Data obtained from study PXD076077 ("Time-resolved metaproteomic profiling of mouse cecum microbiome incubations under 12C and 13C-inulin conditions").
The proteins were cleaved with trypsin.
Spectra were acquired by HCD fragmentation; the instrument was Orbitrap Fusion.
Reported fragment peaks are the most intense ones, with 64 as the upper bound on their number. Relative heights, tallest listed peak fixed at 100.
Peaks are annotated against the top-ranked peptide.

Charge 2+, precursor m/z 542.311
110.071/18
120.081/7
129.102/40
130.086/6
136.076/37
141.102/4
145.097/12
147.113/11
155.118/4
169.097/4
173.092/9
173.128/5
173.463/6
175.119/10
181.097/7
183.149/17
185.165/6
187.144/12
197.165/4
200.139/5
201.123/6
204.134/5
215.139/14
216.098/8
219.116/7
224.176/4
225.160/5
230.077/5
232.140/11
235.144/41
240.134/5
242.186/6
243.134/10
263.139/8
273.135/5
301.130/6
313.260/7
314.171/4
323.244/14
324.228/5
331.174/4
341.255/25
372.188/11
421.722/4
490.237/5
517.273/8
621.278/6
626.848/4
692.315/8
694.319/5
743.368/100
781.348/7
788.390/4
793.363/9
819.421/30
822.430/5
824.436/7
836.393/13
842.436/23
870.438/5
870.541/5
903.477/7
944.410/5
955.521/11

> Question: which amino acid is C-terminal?
The residue is arginine (R).

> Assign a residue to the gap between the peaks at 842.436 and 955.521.
A residue mass of 113.084, that of leucine or isoleucine (L/I), matches the observed gap of 113.085.

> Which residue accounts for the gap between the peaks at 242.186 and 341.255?
With a residue mass of 99.068, valine (V) matches the gap of 99.069.

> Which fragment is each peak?
175.119: y1, 232.140: y2, 517.273: y5, 743.368: y7, 372.188: y7(2+), 842.436: y8, 421.722: y8(2+), 955.521: y9, 242.186: b2, 341.255: b3, 224.176: b2-H2O, 225.160: b2-NH3, 323.244: b3-H2O, 324.228: b3-NH3, 313.260: a3

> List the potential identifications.
#1 KLVPEGVEGR	99%